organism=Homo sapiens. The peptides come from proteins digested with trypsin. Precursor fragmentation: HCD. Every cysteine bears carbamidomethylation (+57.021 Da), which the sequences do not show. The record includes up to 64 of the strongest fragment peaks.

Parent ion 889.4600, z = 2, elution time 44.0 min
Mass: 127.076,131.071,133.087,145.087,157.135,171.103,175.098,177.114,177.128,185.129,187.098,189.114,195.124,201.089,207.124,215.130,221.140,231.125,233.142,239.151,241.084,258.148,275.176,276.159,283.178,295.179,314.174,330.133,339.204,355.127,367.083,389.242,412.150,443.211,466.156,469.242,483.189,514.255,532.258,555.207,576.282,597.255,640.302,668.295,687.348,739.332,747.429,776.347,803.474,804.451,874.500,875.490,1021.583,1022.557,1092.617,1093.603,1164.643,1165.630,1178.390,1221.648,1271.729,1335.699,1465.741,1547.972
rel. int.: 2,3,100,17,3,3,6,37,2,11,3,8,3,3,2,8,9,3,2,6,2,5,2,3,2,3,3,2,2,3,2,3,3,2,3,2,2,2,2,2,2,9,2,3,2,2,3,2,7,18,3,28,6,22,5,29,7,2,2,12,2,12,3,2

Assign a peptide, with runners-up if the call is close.
IAEENGAAFAGGTSLIQ[+0.9840]K (confidence 99%)

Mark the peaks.
157.135 (a2), 185.129 (b2), 258.148 (y2-H2O), 276.159 (y2), 314.174 (b3), 330.133 (internal-AEE), 389.242 (y3), 443.211 (b4), 597.255 (b6-NH3), 668.295 (b7-NH3), 739.332 (b8-NH3), 747.429 (y7), 804.451 (y8), 875.490 (y9), 1022.557 (y10), 1093.603 (y11), 1164.643 (y12), 1221.648 (y13), 1335.699 (y14)